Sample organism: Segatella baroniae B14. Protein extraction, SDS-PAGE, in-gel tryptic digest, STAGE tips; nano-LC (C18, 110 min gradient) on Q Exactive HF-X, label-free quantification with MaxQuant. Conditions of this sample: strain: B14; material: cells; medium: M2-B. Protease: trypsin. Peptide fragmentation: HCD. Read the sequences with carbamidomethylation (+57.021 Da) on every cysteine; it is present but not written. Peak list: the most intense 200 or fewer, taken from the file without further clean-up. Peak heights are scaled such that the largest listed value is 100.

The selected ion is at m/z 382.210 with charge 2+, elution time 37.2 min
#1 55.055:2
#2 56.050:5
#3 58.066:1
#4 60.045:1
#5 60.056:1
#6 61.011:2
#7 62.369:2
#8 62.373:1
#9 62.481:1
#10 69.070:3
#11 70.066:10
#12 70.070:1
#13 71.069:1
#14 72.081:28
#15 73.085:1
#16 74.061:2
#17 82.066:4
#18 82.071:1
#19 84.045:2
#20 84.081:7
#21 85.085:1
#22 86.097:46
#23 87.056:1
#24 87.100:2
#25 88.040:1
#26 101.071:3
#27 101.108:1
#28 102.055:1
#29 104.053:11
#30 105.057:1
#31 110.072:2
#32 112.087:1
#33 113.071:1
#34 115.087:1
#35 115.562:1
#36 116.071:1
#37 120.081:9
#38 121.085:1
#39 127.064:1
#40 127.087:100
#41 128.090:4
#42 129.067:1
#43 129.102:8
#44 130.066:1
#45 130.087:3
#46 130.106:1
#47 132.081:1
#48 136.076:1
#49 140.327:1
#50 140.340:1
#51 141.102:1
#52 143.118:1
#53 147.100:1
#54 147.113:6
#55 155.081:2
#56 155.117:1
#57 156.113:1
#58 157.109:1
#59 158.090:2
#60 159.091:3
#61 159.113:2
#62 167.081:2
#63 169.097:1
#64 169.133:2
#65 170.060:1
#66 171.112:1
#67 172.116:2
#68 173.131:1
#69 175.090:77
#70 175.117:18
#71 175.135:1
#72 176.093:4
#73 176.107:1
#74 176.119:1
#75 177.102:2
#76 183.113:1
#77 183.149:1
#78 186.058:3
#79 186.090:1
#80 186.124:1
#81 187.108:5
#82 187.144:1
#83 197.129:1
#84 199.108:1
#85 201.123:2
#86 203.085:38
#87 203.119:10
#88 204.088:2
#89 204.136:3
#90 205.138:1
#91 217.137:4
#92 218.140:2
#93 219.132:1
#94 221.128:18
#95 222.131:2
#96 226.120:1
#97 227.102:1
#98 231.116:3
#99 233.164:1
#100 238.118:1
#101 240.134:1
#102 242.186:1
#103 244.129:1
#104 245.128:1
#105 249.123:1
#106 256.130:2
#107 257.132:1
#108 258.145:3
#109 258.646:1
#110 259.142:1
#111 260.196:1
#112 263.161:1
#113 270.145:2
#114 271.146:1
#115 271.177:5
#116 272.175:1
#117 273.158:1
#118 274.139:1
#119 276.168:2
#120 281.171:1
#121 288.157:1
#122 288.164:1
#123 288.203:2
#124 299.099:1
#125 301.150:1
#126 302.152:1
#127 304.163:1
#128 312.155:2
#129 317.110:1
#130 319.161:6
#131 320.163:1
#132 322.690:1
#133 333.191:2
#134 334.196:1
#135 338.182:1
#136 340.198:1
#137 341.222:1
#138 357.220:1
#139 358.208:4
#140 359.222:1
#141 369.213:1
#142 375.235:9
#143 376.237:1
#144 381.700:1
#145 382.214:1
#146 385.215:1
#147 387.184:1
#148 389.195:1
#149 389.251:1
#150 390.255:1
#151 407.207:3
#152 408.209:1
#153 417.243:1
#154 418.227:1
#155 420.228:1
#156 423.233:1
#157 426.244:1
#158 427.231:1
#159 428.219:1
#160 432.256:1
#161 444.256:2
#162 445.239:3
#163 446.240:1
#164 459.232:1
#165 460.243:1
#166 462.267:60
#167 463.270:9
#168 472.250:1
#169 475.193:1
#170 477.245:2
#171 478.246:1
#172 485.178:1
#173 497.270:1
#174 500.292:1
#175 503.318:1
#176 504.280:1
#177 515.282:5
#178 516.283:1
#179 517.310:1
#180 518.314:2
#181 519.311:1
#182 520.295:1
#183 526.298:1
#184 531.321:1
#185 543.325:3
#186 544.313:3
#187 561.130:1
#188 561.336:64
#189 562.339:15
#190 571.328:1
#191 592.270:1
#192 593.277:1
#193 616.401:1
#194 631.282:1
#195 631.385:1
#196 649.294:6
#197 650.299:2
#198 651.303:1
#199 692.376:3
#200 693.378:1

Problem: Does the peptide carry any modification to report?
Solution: None to report.

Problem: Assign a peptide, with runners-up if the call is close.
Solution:
1) AMVSSLR (prob. 99%)

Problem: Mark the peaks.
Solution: 60.05 [imm S] | 72.08 [imm V] | 73.09 [imm V+i] | 86.10 [imm L/I] | 87.10 [imm L/I+i] | 104.05 [imm M] | 105.06 [imm M+i] | 112.09 [imm R-NH3] | 157.11 [y1-H2O] | 158.09 [y1-NH3] | 159.11 [int. VS-CO] | 169.10 [int. VS-H2O] | 175.09 [a2] | 175.12 [y1] | 176.09 [a2+i] | 183.11 [int. SL-H2O] | 187.11 [int. VS] | 201.12 [int. SL] | 203.09 [b2] | 203.12 [int. MV-CO] | 204.09 [b2+i] | 231.12 [int. MV] | 256.13 [int. VSS-H2O] | 270.15 [int. SSL-H2O] | 271.15 [int. SSL-H2O+i] | 271.18 [y2-NH3] | 274.14 [int. VSS] | 281.17 [y5^2] | 288.16 [int. SSL] | 288.20 [y2] | 302.15 [b3] | 338.18 [y6-NH3^2] | 357.22 [y3-H2O] | 358.21 [y3-NH3] | 375.24 [y3] | 376.24 [y3+i] | 444.26 [y4-H2O] | 445.24 [y4-NH3] | 446.24 [y4-NH3+i] | 462.27 [y4] | 463.27 [y4+i] | 543.33 [y5-H2O] | 544.31 [y5-NH3] | 561.34 [y5] | 562.34 [y5+i] | 692.38 [y6] | 693.38 [y6+i]

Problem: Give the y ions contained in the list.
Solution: y1, y2, y3, y4, y5 and y6.